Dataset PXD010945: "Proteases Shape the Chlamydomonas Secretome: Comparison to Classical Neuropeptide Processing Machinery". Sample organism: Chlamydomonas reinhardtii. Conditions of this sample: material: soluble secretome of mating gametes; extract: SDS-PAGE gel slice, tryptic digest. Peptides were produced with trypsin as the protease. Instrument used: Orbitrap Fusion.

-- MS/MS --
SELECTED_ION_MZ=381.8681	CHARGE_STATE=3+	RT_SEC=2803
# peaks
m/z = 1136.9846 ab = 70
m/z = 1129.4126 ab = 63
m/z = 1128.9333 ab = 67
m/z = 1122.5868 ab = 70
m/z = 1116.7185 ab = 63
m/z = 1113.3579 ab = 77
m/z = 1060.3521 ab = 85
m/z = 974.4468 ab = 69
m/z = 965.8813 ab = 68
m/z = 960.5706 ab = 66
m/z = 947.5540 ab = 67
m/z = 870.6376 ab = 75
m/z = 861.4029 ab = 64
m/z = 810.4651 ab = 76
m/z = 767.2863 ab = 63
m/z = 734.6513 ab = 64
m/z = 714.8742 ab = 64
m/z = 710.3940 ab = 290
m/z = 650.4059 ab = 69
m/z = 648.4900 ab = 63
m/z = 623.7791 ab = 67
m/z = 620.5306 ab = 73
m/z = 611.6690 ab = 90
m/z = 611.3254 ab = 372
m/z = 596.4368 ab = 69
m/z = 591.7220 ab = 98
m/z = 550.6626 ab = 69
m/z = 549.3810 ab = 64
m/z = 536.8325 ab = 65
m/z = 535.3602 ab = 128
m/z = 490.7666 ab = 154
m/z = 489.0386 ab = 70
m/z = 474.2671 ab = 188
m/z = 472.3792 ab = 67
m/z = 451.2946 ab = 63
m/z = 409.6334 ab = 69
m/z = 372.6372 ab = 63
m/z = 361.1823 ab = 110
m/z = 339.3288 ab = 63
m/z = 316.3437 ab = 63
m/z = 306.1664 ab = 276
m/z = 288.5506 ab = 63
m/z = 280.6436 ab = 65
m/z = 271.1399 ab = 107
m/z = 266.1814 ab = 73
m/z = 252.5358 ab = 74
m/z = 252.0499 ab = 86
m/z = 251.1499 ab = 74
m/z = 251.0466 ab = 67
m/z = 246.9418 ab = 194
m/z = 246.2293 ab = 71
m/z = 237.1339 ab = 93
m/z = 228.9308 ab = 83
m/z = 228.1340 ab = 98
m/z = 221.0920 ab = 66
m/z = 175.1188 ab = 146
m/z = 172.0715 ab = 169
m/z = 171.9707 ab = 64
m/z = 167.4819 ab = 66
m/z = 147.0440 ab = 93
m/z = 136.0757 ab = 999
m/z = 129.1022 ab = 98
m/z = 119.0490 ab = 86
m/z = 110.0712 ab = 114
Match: YGNVVHLGER (prob. 99%)
Mods: none
Chemical formula: C50H78N16O15
Mass error: -0.7 ppm
Backbone bonds with an ion: 7 of 9
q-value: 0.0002
Protein match: Biotin carboxylase (CHLRE_08g359350v5, A0A2K3DGE7)
Location: 260-269
Organism: Chlamydomonas reinhardtii
Annotation: imm H (110.0712), imm Y (136.0757), y1 (175.1188), b2 (221.0920), int. GNV (271.1399), y5++ (306.1664), y3 (361.1823), y4 (474.2671), y9++ (490.7666), y5 (611.3254), y6 (710.3940)